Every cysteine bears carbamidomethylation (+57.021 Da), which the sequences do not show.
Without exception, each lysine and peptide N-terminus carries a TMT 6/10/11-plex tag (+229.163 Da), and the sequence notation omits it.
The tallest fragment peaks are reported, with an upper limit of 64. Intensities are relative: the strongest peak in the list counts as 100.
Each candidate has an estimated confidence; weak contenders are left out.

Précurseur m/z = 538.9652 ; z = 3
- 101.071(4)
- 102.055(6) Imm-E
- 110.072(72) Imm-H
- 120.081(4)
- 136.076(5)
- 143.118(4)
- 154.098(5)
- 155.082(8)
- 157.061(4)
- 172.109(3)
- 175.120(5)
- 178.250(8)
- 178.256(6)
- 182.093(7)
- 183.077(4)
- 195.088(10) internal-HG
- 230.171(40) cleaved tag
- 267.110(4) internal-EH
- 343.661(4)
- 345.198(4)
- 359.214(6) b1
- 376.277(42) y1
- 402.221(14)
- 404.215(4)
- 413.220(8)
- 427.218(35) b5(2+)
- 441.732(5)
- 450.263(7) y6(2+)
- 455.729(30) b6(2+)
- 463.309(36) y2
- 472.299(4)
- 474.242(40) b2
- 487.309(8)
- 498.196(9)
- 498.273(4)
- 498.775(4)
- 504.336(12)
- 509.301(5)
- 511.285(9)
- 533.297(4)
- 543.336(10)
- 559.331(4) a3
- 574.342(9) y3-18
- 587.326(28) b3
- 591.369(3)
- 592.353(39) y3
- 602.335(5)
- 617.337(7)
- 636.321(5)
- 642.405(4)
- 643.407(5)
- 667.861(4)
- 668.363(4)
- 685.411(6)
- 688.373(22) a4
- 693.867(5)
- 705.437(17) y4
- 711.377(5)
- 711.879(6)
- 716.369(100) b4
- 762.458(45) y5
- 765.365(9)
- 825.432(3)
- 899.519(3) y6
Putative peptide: EDLEHGLESK
Confidence: very strong
Mass error: +4.4 ppm | Intensity explained: 71% | Bond coverage: 9 of 9 | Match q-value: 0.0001 | From protein: Methyltransferase type 11 (Dhaf_3142, B8G0A4) | Residues whose order the peaks leave open: none

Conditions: organism=Desulfitobacterium hafniense DCB-2. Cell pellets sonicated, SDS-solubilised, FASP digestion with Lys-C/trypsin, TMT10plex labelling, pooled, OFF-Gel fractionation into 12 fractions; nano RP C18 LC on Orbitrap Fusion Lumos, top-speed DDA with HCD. Conditions of this sample: strain: DCB-2; material: cells; extract: OFF-Gel peptide fraction; fraction: 01. Digest: trypsin. Spectra from Orbitrap Fusion Lumos, fragmentation method HCD.